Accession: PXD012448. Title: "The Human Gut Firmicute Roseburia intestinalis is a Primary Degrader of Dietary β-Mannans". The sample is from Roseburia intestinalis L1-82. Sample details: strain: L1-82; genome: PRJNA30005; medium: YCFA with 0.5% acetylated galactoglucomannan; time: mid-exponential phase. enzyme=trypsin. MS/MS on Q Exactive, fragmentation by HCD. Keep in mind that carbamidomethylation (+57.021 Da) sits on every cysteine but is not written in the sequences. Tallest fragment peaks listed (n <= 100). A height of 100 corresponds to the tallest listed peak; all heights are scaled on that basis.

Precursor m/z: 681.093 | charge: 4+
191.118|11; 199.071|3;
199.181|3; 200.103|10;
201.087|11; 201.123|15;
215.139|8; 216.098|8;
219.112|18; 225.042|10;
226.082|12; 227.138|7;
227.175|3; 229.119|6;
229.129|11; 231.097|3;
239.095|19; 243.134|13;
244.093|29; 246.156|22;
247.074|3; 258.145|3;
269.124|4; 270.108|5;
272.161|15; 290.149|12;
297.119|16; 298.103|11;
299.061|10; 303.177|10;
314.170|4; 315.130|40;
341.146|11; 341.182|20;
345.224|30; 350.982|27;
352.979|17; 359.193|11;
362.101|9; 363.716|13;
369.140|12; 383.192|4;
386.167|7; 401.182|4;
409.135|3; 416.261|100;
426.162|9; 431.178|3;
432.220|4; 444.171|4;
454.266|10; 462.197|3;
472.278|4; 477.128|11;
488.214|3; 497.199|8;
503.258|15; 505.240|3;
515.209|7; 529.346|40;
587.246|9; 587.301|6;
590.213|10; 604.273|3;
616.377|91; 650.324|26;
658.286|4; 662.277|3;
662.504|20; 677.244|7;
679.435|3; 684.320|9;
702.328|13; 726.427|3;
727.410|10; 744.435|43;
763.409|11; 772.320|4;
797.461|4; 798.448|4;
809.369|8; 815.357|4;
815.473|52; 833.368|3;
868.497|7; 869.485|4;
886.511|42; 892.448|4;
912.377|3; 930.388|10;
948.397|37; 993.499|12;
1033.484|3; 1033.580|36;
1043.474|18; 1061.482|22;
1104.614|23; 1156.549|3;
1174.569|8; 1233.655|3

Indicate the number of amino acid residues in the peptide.
Residues: 26.

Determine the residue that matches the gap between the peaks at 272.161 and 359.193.
Taking the difference yields 87.032, in agreement with serine (S), residue mass 87.032.

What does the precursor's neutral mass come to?
2720.343 Da. Working: subtract the proton mass 1.00728 from the m/z, then multiply by 4.

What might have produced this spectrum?
TGLSIDDMDLIEANEAFAAQSIAVAR
ID confidence: high
Runners-up: none close

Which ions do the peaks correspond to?
246.16 [y2+]; 345.22 [y3+]; 416.26 [y4+]; 529.35 [y5+]; 616.38 [y6+]; 744.44 [y7+]; 815.47 [y8+]; 886.51 [y9+]; 1033.58 [y10+]; 1104.61 [y11+]; 1233.66 [y12+]; 272.16 [b3+]; 359.19 [b4+]; 472.28 [b5+]; 587.30 [b6+]; 702.33 [b7+]; 833.37 [b8+]; 948.40 [b9+]; 1061.48 [b10+]; 1174.57 [b11+]; 229.13 [y2-NH3+]; 726.43 [y7-H2O+]; 727.41 [y7-NH3+]; 363.72 [y7-H2O++]; 797.46 [y8-H2O+]; 798.45 [y8-NH3+]; 868.50 [y9-H2O+]; 869.49 [y9-NH3+]; 341.18 [b4-H2O+]; 454.27 [b5-H2O+]; 684.32 [b7-H2O+]; 815.36 [b8-H2O+]; 930.39 [b9-H2O+]; 1043.47 [b10-H2O+]; 1156.55 [b11-H2O+]; 1033.48 [a10+]; 191.12 [AF-CO internal]; 199.18 [LI-CO internal]; 200.10 [AQ internal]; 201.09 [EA internal]; 201.12 [LS internal]; 215.14 [IE-CO internal]; 216.10 [QS internal]; 219.11 [AF internal]; 226.08 [NE-H2O internal]; 227.18 [LI internal]; 229.12 [ID internal]; 243.13 [IE internal]; 244.09 [NE internal]; 247.07 [DM internal]; 258.15 [GLS internal]; 290.15 [AFA internal]; 297.12 [EAN-H2O internal]; 314.17 [IEA internal]; 315.13 [EAN internal]; 362.10 [DDM internal]; 386.17 [ANEA internal]; 431.18 [SIDD internal]; 444.17 [EANE internal]; 462.20 [NEAF internal]; 477.13 [DDMD internal]